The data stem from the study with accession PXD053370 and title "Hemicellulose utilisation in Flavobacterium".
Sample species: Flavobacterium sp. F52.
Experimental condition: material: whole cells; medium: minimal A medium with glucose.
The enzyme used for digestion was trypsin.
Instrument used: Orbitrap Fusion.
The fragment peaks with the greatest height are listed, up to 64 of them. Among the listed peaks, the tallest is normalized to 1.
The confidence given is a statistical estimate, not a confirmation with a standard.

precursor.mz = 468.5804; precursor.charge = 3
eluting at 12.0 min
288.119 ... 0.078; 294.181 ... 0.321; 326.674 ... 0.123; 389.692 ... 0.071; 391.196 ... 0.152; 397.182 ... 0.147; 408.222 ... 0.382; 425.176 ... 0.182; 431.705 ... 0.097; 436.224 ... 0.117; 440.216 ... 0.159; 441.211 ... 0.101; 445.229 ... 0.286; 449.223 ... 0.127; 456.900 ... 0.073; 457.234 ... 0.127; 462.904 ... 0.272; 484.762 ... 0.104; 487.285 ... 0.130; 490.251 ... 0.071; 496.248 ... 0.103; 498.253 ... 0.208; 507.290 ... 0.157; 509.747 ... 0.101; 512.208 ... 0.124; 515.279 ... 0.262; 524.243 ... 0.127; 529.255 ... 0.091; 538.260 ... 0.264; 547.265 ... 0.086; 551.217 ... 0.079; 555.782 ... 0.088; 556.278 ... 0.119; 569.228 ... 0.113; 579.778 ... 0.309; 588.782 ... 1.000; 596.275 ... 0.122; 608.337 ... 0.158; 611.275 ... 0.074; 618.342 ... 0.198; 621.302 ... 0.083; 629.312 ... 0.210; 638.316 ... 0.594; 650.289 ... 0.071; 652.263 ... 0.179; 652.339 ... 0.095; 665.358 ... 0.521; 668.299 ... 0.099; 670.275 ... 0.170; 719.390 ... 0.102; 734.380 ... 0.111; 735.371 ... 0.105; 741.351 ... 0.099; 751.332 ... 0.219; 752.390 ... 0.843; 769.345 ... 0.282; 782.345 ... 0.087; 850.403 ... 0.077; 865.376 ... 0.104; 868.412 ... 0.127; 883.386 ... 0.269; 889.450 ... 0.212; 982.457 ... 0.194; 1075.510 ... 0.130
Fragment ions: y2 = 294.181 | y3 = 408.222 | y4 = 507.290 | y5 = 608.337 | y6 = 665.358 | y7 = 752.390 | y8 = 889.450 | y8++ = 445.229 | y9++ = 509.747 | y10 = 1075.510 | y10++ = 538.260 | y11++ = 588.782 | y12++ = 638.316 | b5 = 515.279 | b6 = 652.339 | b6++ = 326.674 | b9++ = 449.223 | b11++ = 555.782 | b12++ = 629.312 | y3-NH3 = 391.196 | y7-H2O = 734.380 | y7-NH3 = 735.371 | y8-H2O++ = 436.224 | y10-H2O++ = 529.255 | y11-H2O++ = 579.778 | b5-NH3 = 498.253 | b8-H2O++ = 389.692 | b9-H2O++ = 440.216 | b11-NH3++ = 547.265 | a5 = 487.285 | prec-NH3+++ = 462.904 | internal-TGE = 288.119 | internal-TGEH = 425.176
Ranking:
1. KVTGEHSGTVNFK, 0.99
Molecular formula: C61H98N18O20 | Intensity explained: 67% | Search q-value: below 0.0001 | Residues whose order the peaks leave open: none